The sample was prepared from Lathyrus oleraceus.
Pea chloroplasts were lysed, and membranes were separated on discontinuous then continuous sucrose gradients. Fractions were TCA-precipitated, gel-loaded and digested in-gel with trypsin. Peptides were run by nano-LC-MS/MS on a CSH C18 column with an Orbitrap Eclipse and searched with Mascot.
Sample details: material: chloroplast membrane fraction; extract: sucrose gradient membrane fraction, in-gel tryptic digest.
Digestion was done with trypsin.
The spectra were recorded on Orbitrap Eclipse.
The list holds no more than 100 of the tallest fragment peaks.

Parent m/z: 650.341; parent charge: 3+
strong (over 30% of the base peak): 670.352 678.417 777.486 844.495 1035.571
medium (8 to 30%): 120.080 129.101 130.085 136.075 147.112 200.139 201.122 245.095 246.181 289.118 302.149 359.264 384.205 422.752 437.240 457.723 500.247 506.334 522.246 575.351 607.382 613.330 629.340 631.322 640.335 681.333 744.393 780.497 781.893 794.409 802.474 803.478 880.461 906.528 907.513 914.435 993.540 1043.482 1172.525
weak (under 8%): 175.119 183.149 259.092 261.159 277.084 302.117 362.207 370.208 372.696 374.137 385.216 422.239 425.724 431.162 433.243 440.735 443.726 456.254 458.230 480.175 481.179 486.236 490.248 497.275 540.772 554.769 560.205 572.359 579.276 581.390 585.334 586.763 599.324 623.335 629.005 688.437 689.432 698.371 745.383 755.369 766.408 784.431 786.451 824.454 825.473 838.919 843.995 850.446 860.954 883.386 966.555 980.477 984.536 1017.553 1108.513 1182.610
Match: DIRDLGPM[Oxidation]EEVATFLVK
Confidence: 0.99
Not ruled out: nothing close
PTMs: oxidation on M8; Calculated monoisotopic mass: 1947.9976 Da; Intensity explained: 52%; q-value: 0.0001; Species: Pisum sativum; Precursor neutral mass: 1948.001 Da; Order not shown by the fragments: D1-I2
Annotated peaks: 147.11 is y1 +K; 246.18 is y2 +V; 359.26 is y3 +L; 506.33 is y4 +F; 607.38 is y5 +T; 678.42 is y6 +A; 777.49 is y7 +V; 906.53 is y8 +E; 1035.57 is y9 +E; 1182.61 is y10 +M[Oxidation]; 640.34 is y11++ +P; 860.95 is y15++; 385.22 is b3 +DIR; 500.25 is b4 +D; 613.33 is b5 +L; 670.35 is b6 +G; 384.21 is b7++ +P; 914.44 is b8 +M[Oxidation]; 457.72 is b8++; 1043.48 is b9 +E; 522.25 is b9++; 1172.53 is b10 +E; 586.76 is b10++; 129.10 is y1-H2O; 130.09 is y1-NH3; 1017.55 is y9-H2O; 631.32 is y11-H2O++; 850.45 is b8-CH4SO; 201.12 is a2; 585.33 is a5; 629.01 is precursor-CH4SO+++; 245.10 is int. PM[Oxidation]; 259.09 is int. EE; 261.16 is int. FL; 277.08 is int. M[Oxidation]E; 302.12 is int. GPM[Oxidation]; 362.21 is int. TFL; 374.14 is int. PM[Oxidation]E; 431.16 is int. GPM[Oxidation]E; 433.24 is int. ATFL; 120.08 is imm(F)